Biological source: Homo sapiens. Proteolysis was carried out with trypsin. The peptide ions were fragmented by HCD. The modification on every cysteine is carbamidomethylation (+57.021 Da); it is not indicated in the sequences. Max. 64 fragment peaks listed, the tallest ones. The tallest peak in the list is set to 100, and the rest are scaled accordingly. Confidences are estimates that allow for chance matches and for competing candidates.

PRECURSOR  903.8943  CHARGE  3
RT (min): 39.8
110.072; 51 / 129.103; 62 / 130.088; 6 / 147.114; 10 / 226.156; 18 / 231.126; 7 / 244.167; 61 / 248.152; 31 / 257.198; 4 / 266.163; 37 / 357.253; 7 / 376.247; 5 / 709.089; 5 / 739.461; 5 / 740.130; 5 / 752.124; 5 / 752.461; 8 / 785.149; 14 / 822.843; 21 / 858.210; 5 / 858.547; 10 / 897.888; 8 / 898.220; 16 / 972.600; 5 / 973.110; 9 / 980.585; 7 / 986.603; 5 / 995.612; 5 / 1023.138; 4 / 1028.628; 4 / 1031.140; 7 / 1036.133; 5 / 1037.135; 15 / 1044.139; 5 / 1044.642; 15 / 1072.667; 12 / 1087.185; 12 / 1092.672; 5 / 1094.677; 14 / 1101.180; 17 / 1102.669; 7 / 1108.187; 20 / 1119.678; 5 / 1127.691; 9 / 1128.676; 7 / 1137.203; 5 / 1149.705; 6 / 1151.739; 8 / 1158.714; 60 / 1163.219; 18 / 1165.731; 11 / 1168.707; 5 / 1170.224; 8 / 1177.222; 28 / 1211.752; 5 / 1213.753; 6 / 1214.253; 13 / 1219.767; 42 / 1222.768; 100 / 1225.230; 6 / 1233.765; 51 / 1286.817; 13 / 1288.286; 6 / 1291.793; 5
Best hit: HKKTAAQVLIRFHIQRNVIVIPK, probability 99%
PTMs: none
Precursor mass error: +6.2 ppm
Intensity explained: 69%
Bond coverage: 11 of 22
Source protein: Aldo-keto reductase family 1 member B10 (AKR1B10, O60218)
Position in protein: 241-263
Protein's organism: Homo sapiens
Measured neutral mass: 2708.661 Da
Stretches of unproven order: V8-I19
Ion assignments: y1+ +K at 147.114; y2+ +P at 244.167; y3+ +I at 357.253; y16++ at 973.110; y17++ +Q at 1037.135; y18++ +A at 1072.667; y19++ +A at 1108.187; y20++ +T at 1158.714; y21++ +K at 1222.768; y22++ +K at 1286.817; y22+++ at 858.210; b2+ +HK at 266.163; b4++ +KT at 248.152; b19++ at 1127.691; b20++ +V at 1177.222; b21++ +I at 1233.765; y1-H2O+ at 129.103; y1-NH3+ at 130.088; y2-H2O+ at 226.156; y14-NH3++ at 858.547; y17-NH3++ at 1028.628; y20-H2O++ at 1149.705; y21-H2O++ at 1213.753; y21-NH3++ at 1214.253; b3-H2O+ at 376.247; b20-NH3++ at 1168.707; b21-NH3++ at 1225.230; p-H2O+++ at 897.888; p-NH3+++ at 898.220; int(KK) at 257.198; imm H at 110.072